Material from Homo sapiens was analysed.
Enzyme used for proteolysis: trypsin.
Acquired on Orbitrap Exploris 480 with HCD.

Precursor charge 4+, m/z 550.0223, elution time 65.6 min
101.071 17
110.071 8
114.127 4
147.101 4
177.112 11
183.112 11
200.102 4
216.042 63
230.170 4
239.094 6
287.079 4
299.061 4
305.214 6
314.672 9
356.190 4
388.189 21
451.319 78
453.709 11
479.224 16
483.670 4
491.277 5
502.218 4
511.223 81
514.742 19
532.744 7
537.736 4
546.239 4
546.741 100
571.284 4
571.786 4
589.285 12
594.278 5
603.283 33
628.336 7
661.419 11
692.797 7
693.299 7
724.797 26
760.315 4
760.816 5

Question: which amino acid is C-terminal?
Lysine (K)

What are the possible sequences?
[+304.2071]-EGHM[+15.9949]MDALY[+79.9663]AQVK[+304.2071]
P(correct): 95%
Other possibilities: n/a

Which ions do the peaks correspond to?
101.07,immonium Q
110.07,immonium H
200.10,internal AQ
216.04,immonium Y(ph)
305.21,tag ion
314.67,b3(2+)
388.19,b4(2+)
451.32,y1
453.71,b5(2+)
491.28,b2
502.22,b6-H2O(2+)
511.22,b6(2+)
537.74,b7-H2O(2+)
546.74,b7(2+)
594.28,b8-H2O(2+)
603.28,b8(2+)
628.34,b3
661.42,y3-NH3
724.80,b9(2+)
760.32,b10(2+)
760.82,b10(2+) iso1